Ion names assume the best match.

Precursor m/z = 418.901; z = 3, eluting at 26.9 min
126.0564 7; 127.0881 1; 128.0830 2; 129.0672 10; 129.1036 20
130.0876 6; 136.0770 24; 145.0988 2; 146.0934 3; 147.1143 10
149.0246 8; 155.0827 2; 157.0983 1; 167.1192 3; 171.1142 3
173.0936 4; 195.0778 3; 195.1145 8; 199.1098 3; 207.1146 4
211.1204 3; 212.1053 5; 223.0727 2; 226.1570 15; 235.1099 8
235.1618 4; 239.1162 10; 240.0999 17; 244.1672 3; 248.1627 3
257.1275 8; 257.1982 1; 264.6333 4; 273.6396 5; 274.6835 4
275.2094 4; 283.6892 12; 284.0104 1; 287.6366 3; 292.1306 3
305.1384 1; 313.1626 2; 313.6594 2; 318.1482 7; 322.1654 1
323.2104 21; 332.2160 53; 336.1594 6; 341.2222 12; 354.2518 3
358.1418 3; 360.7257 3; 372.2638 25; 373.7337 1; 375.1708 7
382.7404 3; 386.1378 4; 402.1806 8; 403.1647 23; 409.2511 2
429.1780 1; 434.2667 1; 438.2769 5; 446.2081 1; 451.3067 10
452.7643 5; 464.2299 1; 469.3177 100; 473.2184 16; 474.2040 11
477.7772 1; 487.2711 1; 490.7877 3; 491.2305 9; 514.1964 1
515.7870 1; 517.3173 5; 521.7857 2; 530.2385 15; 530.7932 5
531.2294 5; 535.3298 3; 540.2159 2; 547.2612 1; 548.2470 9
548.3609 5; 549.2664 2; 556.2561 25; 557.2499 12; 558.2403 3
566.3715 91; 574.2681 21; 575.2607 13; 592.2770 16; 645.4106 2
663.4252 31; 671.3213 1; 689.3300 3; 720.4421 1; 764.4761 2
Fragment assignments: 147.1143 is y1 +K, 275.2094 is y2 +K, 372.2638 is y3 +P, 469.3177 is y4 +P, 235.1618 is y4(2+), 566.3715 is y5 +P, 283.6892 is y5(2+), 663.4252 is y6 +P, 332.2160 is y6(2+), 764.4761 is y7 +T, 382.7404 is y7(2+), 257.1275 is b2 +QQ, 491.2305 is b4 +YA, 592.2770 is b5 +T, 689.3300 is b6 +P, 129.1036 is y1-H2O, 130.0876 is y1-NH3, 257.1982 is y2-H2O, 354.2518 is y3-H2O, 451.3067 is y4-H2O, 373.7337 is y7-H2O(2+), 409.2511 is y8-H2O(2+), 490.7877 is y9-H2O(2+), 239.1162 is b2-H2O, 240.0999 is b2-NH3, 402.1806 is b3-H2O, 403.1647 is b3-NH3, 473.2184 is b4-H2O, 474.2040 is b4-NH3, 574.2681 is b5-H2O, 671.3213 is b6-H2O, 145.0988 is int. AT-CO, 155.0827 is int. AT-H2O, 167.1192 is int. PP-CO, 171.1142 is int. TP-CO, 173.0936 is int. AT, 195.1145 is int. PP, 199.1098 is int. TP, 207.1146 is int. YA-CO, 226.1570 is int. PK, 235.1099 is int. YA, 292.1306 is int. QY, 318.1482 is int. YAT-H2O, 323.2104 is int. PPK, 336.1594 is int. YAT, 517.3173 is int. PPPPK, 136.0770 is imm. Y
Best candidate: QQYATPPPPKK - 99%
Modified residues: none | Chemical formula: C58H91N15O16 | Calculated monoisotopic mass: 1253.6768 Da | Intensity explained: 74% | Species: Homo sapiens | Order taken from the database: Y3-A4

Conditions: The biological source of the sample is Homo sapiens. Fragment ions were generated by HCD.